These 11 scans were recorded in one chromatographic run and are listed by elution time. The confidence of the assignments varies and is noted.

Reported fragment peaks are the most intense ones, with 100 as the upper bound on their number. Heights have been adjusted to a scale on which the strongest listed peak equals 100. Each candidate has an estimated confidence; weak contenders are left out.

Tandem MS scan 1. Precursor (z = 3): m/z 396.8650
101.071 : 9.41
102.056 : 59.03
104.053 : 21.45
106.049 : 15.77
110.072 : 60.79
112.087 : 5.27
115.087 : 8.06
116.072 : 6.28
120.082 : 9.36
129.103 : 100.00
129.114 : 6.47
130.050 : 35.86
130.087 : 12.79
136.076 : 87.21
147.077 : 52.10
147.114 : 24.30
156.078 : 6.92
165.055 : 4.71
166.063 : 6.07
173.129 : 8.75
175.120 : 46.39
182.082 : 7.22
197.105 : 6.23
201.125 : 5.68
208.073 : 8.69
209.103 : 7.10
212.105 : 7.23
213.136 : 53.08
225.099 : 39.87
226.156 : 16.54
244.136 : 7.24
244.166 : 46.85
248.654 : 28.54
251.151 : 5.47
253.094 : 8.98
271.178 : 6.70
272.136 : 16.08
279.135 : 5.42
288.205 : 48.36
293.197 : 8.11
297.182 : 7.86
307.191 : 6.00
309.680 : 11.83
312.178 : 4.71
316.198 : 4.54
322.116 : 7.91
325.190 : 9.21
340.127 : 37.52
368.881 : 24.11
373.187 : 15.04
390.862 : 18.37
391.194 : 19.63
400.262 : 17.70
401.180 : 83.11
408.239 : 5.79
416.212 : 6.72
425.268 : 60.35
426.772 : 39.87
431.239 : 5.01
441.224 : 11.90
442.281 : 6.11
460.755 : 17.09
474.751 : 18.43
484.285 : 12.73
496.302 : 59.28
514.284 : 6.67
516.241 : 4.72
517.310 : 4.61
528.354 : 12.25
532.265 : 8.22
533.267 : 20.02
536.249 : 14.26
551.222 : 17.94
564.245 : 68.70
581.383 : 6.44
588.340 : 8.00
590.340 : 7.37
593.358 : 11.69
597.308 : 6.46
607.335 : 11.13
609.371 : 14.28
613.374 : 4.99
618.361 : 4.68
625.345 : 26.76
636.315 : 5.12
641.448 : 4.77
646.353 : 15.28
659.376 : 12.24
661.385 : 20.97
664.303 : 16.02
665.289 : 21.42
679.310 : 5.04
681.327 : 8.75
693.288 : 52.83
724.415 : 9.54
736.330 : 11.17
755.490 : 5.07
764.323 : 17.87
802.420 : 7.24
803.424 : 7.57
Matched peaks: 175.12 is y1+, 288.21 is y2+, 425.27 is y3+, 213.14 is y3++, 496.30 is y4+, 248.65 is y4++, 625.35 is y5+, 272.14 is b2+, 401.18 is b3+, 564.25 is b4+, 693.29 is b5+, 764.32 is b6+, 271.18 is y2-NH3+, 408.24 is y3-NH3+, 607.34 is y5-H2O+, 129.11 is a1+, 373.19 is a3+, 536.25 is a4+, 665.29 is a5+, 736.33 is a6+, 390.86 is p-H2O+++, 391.19 is p-NH3+++, 209.10 is AH internal, 251.15 is HI internal, 102.06 is immonium E, 110.07 is immonium H, 112.09 is immonium R-NH3, 136.08 is immonium Y
Interpretation: RDEYEAHIR (very high, 99%)
Modified residues: none
Explained intensity: 48%
Bond coverage: 7 of 8
Residues whose order the peaks leave open: R1-D2

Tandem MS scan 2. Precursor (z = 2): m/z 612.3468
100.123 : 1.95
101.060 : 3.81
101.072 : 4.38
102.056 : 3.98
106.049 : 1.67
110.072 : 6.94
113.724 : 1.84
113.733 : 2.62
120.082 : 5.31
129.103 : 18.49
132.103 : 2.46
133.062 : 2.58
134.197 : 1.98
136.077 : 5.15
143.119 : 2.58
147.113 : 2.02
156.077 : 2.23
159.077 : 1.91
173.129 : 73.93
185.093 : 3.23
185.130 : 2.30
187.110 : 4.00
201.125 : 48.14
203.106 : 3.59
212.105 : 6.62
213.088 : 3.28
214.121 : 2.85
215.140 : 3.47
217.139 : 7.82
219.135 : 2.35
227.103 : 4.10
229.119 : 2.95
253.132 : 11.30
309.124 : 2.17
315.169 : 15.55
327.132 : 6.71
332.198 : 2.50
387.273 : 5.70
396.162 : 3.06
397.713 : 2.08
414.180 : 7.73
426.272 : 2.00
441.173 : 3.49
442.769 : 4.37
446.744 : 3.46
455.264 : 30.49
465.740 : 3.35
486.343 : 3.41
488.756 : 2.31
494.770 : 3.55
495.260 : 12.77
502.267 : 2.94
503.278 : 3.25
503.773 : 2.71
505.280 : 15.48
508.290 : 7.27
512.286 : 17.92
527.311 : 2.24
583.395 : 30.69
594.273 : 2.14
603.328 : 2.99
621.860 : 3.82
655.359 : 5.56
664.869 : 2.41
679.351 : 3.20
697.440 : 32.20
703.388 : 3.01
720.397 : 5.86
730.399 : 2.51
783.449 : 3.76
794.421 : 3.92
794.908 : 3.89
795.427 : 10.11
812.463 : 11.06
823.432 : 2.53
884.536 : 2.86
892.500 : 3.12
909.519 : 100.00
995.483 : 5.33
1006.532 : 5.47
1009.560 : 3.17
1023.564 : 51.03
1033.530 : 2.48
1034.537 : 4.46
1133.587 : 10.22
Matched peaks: 132.10 is y1+, 387.27 is y3+, 486.34 is y4+, 583.40 is y5+, 697.44 is y6+, 812.46 is y7+, 909.52 is y8+, 455.26 is y8++, 1023.56 is y9+, 512.29 is y9++, 201.13 is b2+, 315.17 is b3+, 892.50 is y8-NH3+, 1006.53 is y9-NH3+, 503.28 is y9-H2O++, 503.77 is y9-NH3++, 173.13 is a2+, 185.09 is PD-CO internal, 212.11 is NP internal, 213.09 is PD internal, 214.12 is VN internal, 327.13 is NPD internal, 441.17 is NPDN internal, 679.35 is PDNPVR internal
Interpretation: TVNPDNPVRVL (very high, 99%)
Modified residues: none
Explained intensity: 63%
Bond coverage: 8 of 10
Residues whose order the peaks leave open: T1-V2, R9-V10

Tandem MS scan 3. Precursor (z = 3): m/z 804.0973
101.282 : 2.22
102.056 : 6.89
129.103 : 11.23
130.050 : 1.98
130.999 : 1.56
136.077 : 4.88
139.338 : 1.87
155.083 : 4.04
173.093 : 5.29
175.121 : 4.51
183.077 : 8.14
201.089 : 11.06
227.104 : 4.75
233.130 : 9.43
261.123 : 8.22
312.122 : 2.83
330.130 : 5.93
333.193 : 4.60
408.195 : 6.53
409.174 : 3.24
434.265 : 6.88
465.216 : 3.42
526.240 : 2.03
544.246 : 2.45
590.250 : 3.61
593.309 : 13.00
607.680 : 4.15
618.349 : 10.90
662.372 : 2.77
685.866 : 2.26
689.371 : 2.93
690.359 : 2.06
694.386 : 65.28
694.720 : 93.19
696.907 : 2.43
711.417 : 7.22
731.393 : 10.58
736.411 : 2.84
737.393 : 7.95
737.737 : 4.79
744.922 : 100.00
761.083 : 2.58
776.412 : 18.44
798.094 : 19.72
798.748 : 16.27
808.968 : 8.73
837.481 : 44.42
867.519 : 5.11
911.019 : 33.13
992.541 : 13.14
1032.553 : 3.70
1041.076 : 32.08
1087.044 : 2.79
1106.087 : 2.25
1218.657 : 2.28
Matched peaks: 175.12 is y1+, 711.42 is y6+, 867.52 is y7+, 434.27 is y7++, 618.35 is y11++, 744.92 is y14++, 808.97 is y15++, 837.48 is y16++, 911.02 is y17++, 992.54 is y18++, 1041.08 is y19++, 761.08 is y21+++, 201.09 is b2+, 330.13 is b3+, 590.25 is b5+, 694.39 is y6-NH3+, 1218.66 is y11-NH3+, 736.41 is y14-NH3++, 1032.55 is y19-NH3++, 183.08 is b2-H2O+, 312.12 is b3-H2O+, 409.17 is b4-H2O+, 102.06 is a1+, 173.09 is a2+, 798.09 is p-H2O+++, 155.08 is PG internal, 227.10 is EP internal, 233.13 is PY-CO internal, 261.12 is PY internal, 333.19 is FGK internal, 408.20 is PYF internal, 465.22 is PYFG internal, 593.31 is PYFGK internal, 136.08 is immonium Y
Interpretation: EAEPYFGKPGVPGVDRPPTQLR (very high, 99%)
Modified residues: none
Explained intensity: 70%
Bond coverage: 12 of 21
Residues whose order the peaks leave open: P9-V11, P12-D15, P17-L21

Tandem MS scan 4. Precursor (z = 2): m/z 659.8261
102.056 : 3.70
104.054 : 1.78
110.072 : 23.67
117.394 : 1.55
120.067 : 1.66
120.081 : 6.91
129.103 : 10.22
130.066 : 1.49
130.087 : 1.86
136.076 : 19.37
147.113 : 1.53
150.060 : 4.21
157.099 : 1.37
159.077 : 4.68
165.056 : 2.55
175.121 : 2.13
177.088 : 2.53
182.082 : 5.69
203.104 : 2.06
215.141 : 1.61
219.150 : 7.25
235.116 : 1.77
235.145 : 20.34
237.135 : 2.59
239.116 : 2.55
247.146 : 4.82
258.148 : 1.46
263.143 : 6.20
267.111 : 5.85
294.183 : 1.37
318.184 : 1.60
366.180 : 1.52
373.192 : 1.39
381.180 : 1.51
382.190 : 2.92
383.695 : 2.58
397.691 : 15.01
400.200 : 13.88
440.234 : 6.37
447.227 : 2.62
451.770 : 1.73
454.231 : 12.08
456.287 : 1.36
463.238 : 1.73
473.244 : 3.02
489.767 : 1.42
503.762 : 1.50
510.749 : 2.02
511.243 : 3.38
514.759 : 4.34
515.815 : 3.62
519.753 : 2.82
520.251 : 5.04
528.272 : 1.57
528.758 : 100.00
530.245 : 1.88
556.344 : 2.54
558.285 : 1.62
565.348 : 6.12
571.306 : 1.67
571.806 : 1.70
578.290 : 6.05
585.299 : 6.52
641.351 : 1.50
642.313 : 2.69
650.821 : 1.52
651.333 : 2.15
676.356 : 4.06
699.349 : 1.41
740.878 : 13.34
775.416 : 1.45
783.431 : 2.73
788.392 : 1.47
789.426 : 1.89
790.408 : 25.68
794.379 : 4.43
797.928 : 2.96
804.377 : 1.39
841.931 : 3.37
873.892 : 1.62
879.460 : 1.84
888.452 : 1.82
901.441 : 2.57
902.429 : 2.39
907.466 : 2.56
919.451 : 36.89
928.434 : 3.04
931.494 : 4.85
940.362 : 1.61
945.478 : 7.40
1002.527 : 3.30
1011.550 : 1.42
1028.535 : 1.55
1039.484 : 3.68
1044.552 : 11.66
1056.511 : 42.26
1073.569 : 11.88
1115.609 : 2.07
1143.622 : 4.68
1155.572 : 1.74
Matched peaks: 150.06 is y1+, 790.41 is y6+, 919.45 is y7+, 1155.57 is y9+, 578.29 is y9++, 263.14 is b2+, 400.20 is b3+, 928.43 is b7+, 1056.51 is b8+, 528.76 is b8++, 585.30 is b9++, 373.19 is y3-H2O+, 901.44 is y7-H2O+, 902.43 is y7-NH3+, 382.19 is b3-H2O+, 1039.48 is b8-NH3+, 519.75 is b8-H2O++, 520.25 is b8-NH3++, 235.15 is a2+, 650.82 is p-H2O++, 237.14 is VH internal, 239.12 is HE-CO internal, 267.11 is HE internal, 366.18 is VHE internal, 528.27 is GRWQ internal, 102.06 is immonium E, 104.05 is immonium M, 110.07 is immonium H, 136.08 is immonium Y
Interpretation: YVHEGRWQIM (very high, 99%)
Modified residues: none
Explained intensity: 59%
Bond coverage: 7 of 9
Residues whose order the peaks leave open: G5-W7

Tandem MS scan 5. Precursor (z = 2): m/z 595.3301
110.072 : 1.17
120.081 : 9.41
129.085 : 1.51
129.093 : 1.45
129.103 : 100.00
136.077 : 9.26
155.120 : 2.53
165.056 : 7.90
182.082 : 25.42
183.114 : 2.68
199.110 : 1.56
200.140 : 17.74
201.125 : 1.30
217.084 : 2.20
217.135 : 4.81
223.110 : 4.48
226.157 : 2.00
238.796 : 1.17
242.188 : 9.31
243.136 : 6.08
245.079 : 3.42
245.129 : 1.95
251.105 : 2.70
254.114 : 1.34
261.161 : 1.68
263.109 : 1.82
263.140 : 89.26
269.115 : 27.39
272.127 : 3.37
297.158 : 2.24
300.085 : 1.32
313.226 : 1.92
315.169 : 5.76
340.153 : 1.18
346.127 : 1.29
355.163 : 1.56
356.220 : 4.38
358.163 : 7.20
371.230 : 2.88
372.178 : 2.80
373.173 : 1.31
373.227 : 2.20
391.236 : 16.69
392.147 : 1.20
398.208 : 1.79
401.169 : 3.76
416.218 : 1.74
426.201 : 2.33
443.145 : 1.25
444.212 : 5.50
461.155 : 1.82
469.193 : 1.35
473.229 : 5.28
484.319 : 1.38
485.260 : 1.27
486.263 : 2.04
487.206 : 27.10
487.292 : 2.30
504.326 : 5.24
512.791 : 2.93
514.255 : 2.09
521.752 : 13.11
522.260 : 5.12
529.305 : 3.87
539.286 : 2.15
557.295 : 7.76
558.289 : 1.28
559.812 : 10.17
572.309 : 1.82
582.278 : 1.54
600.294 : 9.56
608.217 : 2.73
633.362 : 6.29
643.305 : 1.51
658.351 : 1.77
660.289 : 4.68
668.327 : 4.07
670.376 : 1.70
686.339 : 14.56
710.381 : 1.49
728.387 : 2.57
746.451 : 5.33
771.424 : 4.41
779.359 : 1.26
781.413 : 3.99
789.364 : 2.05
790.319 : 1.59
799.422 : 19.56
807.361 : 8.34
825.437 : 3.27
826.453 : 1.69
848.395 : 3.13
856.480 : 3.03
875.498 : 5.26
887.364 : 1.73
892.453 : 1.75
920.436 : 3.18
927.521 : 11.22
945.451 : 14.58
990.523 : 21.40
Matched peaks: 263.14 is y2+, 391.24 is y3+, 504.33 is y4+, 633.36 is y5+, 746.45 is y6+, 875.50 is y7+, 990.52 is y8+, 559.81 is y9++, 200.14 is b2+, 315.17 is b3+, 444.21 is b4+, 557.30 is b5+, 686.34 is b6+, 799.42 is b7+, 927.52 is b8+, 512.79 is b9++, 245.13 is y2-H2O+, 373.23 is y3-H2O+, 487.29 is y4-NH3+, 183.11 is b2-NH3+, 297.16 is b3-H2O+, 426.20 is b4-H2O+, 539.29 is b5-H2O+, 668.33 is b6-H2O+, 781.41 is b7-H2O+, 416.22 is a4+, 529.31 is a5+, 217.08 is DE-CO internal, 226.16 is KP internal, 242.19 is IK internal, 243.14 is EL internal, 245.08 is DE internal, 340.15 is DEL-H2O internal, 355.16 is KDE-H2O internal, 356.22 is LEI internal, 358.16 is DEL internal, 371.23 is EIK internal, 372.18 is ELE internal, 373.17 is KDE internal, 484.32 is LEIK internal, 486.26 is KDEL internal, 487.21 is DELE internal, 120.08 is immonium F
Interpretation: AKDELEIKPF (very high, 99%)
Modified residues: none
Explained intensity: 53%
Bond coverage: 9 of 9
Residues whose order the peaks leave open: none

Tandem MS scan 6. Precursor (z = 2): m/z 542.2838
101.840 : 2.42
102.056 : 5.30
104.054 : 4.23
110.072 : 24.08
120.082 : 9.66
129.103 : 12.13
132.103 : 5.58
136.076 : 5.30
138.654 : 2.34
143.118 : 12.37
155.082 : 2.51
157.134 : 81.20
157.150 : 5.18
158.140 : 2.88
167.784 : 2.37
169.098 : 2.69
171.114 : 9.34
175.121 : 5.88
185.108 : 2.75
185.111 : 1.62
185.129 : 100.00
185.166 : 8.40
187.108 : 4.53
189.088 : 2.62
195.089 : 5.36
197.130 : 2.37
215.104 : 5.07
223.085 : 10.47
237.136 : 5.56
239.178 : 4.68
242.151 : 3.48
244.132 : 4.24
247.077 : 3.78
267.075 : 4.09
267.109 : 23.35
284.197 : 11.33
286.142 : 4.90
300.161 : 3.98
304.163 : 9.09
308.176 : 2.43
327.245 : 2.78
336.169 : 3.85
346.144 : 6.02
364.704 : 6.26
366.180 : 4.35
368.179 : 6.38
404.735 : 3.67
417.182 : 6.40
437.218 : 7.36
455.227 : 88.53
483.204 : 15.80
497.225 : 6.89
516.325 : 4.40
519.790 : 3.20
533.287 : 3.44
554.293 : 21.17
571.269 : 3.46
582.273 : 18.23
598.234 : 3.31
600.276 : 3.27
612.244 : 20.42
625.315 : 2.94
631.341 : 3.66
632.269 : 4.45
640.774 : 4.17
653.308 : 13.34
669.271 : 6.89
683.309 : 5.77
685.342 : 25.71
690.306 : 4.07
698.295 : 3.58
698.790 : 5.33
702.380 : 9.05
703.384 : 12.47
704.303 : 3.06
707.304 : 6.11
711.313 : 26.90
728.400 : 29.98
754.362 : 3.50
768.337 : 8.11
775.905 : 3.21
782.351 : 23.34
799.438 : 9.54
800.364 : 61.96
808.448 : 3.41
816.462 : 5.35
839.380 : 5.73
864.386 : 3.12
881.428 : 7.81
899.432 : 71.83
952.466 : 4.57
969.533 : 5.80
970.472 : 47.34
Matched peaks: 132.10 is y1+, 455.23 is y4+, 554.29 is y5+, 685.34 is y6+, 800.36 is y7+, 899.43 is y8+, 970.47 is y9+, 185.13 is b2+, 284.20 is b3+, 952.47 is b9+, 171.11 is y2-H2O+, 300.16 is y3-H2O+, 437.22 is y4-H2O+, 782.35 is y7-H2O+, 881.43 is y8-H2O+, 157.13 is a2+, 187.11 is VD-CO internal, 215.10 is VD internal, 237.14 is VH internal, 247.08 is DM internal, 267.11 is HE internal, 286.14 is AVD internal, 346.14 is VDM internal, 366.18 is VHE internal, 368.18 is MVH internal, 417.18 is AVDM internal, 483.20 is DMVH internal, 102.06 is immonium E, 104.05 is immonium M, 110.07 is immonium H
Interpretation: IAVDMVHEGL (very high, 99%)
Modified residues: none
Explained intensity: 63%
Bond coverage: 7 of 9
Residues whose order the peaks leave open: H7-G9

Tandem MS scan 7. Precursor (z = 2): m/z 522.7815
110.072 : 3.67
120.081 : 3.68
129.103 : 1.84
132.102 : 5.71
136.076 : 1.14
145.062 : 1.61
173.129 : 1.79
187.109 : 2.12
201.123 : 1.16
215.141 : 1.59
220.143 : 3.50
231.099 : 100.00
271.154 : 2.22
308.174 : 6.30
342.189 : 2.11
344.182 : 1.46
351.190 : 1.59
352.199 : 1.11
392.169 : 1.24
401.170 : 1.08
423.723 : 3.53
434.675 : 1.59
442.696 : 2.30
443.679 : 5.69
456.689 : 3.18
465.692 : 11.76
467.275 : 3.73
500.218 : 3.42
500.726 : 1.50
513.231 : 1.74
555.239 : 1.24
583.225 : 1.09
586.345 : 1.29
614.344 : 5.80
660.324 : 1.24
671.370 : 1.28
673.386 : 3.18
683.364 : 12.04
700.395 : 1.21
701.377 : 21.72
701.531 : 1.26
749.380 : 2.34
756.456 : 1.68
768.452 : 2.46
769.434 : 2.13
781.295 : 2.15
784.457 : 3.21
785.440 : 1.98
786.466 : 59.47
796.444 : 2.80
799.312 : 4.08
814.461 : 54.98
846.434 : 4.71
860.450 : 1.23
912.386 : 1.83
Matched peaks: none made
Interpretation: not identified

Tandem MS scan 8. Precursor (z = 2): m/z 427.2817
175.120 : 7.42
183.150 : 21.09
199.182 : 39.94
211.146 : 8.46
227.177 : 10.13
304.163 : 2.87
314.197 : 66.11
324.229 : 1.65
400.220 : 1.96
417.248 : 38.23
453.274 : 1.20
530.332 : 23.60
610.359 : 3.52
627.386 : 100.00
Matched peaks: 175.12 is y1+, 304.16 is y2+, 417.25 is y3+, 530.33 is y4+, 627.39 is y5+, 314.20 is y5++, 227.18 is b2+, 324.23 is b3+, 400.22 is y3-NH3+, 610.36 is y5-NH3+, 199.18 is a2+, 183.15 is LP-CO internal, 211.15 is LP internal, 453.27 is PILE internal
Interpretation: LLPILER (very high, 99%)
Modified residues: none
Explained intensity: 100%
Bond coverage: 5 of 6
Residues whose order the peaks leave open: none

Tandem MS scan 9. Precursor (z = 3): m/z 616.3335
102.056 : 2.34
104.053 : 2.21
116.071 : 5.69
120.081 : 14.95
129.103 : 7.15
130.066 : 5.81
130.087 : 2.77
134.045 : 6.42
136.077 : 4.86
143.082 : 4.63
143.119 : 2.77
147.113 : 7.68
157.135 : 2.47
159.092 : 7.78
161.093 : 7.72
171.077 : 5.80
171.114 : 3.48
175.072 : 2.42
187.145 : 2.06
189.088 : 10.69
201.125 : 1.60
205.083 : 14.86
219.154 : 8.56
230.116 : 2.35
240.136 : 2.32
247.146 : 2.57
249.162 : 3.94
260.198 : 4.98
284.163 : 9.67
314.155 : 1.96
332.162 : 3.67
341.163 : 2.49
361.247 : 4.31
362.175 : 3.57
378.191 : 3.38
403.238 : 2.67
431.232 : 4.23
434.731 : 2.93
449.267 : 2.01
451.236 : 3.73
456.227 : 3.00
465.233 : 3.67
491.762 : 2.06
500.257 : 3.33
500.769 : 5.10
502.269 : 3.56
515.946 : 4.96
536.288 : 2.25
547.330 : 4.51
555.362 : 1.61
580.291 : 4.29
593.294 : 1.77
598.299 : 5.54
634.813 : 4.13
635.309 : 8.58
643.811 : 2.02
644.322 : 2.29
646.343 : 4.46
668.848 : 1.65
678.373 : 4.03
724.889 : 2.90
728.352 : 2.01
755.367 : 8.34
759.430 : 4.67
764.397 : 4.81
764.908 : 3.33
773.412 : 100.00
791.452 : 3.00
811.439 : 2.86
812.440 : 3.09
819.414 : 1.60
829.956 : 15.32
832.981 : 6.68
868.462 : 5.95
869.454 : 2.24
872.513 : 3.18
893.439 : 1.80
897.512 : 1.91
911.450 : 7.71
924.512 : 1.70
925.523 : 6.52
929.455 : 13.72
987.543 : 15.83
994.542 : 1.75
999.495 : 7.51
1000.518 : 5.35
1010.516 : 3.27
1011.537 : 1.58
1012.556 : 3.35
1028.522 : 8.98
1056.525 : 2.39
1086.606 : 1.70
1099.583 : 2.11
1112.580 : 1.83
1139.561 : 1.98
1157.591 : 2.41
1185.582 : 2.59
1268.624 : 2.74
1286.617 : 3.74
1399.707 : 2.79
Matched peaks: 147.11 is y1+, 260.20 is y2+, 361.25 is y3+, 547.33 is y4+, 678.37 is y5+, 791.45 is y6+, 724.89 is y12++, 773.41 is y13++, 515.95 is y13+++, 829.96 is y14++, 189.09 is b2+, 129.10 is y1-H2O+, 130.09 is y1-NH3+, 764.91 is y13-NH3++, 171.08 is b2-H2O+, 284.16 is b3-H2O+, 161.09 is a2+, 102.06 is immonium E, 104.05 is immonium M, 159.09 is immonium W
Interpretation: STIPLRGSEDIMWTIK (very high, 99%)
Modified residues: none
Explained intensity: 39%
Bond coverage: 9 of 15
Residues whose order the peaks leave open: S1-T2, L5-D10

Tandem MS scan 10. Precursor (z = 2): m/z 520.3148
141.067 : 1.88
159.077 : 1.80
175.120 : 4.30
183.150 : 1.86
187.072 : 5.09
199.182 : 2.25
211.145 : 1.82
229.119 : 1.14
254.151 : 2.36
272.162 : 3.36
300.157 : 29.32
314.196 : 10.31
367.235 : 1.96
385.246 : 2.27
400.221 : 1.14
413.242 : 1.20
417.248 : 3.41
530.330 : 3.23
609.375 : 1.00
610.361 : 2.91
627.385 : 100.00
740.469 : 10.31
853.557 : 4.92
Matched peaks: 175.12 is y1+, 417.25 is y3+, 530.33 is y4+, 627.39 is y5+, 314.20 is y5++, 740.47 is y6+, 853.56 is y7+, 187.07 is b2+, 300.16 is b3+, 413.24 is b4+, 400.22 is y3-NH3+, 609.38 is y5-H2O+, 610.36 is y5-NH3+, 159.08 is a2+, 272.16 is a3+, 385.25 is a4+, 183.15 is LP-CO internal, 211.15 is LP internal, 229.12 is DL internal
Interpretation: ADLLPILER (very high, 99%)
Modified residues: none
Explained intensity: 96%
Bond coverage: 6 of 8
Residues whose order the peaks leave open: A1-D2, L7-E8

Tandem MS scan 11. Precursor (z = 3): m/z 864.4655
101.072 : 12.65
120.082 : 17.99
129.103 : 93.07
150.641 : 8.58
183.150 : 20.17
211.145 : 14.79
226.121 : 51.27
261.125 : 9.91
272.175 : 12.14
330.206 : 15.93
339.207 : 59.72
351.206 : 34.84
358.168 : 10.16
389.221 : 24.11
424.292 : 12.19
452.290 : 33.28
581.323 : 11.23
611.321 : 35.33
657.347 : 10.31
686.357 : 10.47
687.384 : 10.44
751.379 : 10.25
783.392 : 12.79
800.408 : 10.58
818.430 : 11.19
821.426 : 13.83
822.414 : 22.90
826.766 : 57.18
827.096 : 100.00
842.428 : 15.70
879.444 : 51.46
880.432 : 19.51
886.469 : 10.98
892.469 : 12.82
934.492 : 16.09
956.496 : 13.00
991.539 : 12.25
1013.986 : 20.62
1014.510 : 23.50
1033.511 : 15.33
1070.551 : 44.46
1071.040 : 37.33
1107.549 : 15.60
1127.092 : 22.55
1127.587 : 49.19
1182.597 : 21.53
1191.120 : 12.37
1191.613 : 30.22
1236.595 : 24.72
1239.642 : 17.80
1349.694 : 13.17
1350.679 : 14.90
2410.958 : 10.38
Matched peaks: 351.21 is y3+, 611.32 is y5+, 822.41 is y7+, 879.44 is y8+, 1107.55 is y10+, 1236.60 is y11+, 1349.69 is y12+, 211.15 is b2+, 339.21 is b3+, 452.29 is b4+, 183.15 is a2+, 424.29 is a4+, 389.22 is PYK internal, 101.07 is immonium Q, 120.08 is immonium F
Interpretation: IPQIIAEFAEKLEEVGPNPYKGF picked at isotope +2 (high, 90%)
Modified residues: none
Explained intensity: 31%
Bond coverage: 10 of 22
Residues whose order the peaks leave open: I1-P2, I5-K11, E14-V15, P17-N18, P19-Y20, K21-F23

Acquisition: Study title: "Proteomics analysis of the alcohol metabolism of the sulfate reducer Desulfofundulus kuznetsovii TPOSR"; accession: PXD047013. Sample from Desulfofundulus sp. TPOSR. Recorded for this sample: strain: TPOSR (DSM 110707); genome: GCF_011393055.1; material: cells; time: mid-exponential phase. The peptides come from proteins digested with trypsin. Fragmentation by HCD; spectra measured on Orbitrap Exploris 480.